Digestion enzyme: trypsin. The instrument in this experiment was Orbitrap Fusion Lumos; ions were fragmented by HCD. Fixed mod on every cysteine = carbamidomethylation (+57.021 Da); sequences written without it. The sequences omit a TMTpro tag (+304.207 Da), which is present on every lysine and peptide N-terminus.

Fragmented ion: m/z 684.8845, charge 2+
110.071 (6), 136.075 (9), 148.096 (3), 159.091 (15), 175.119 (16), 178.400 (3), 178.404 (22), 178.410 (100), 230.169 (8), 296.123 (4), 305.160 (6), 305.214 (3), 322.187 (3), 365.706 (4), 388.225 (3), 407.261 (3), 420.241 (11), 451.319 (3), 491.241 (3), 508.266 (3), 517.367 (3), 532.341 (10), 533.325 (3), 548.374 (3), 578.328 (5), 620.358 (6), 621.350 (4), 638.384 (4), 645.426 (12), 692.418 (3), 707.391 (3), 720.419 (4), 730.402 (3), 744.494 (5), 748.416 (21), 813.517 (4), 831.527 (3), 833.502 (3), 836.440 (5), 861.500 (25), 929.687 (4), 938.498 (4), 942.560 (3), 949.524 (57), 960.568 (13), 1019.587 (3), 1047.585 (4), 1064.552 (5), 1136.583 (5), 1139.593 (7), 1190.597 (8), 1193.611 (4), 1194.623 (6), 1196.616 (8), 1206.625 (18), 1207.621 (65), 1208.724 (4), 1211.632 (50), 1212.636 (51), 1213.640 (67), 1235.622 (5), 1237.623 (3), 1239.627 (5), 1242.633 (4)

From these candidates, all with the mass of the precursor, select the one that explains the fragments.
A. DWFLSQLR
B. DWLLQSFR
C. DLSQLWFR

C fits best. Ion matches (b and y): 3 for A, 5 for B and 12 for C.

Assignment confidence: near certain, 99%
Fragment assignments: {"y1": 175.12, "y2": 322.19, "y3": 508.27, "y4": 621.35, "y6": 836.44, "y7": 949.52, "b1": 420.24, "b2": 533.33, "b3": 620.36, "b4": 748.42, "b5": 861.50, "b6": 1047.59, "y2-NH3": 305.16, "y3-NH3": 491.24, "b4-H2O": 730.40, "a4": 720.42, "a5": 833.50, "a6": 1019.59, "imm(W)": 159.09, "cleaved tag": 305.21}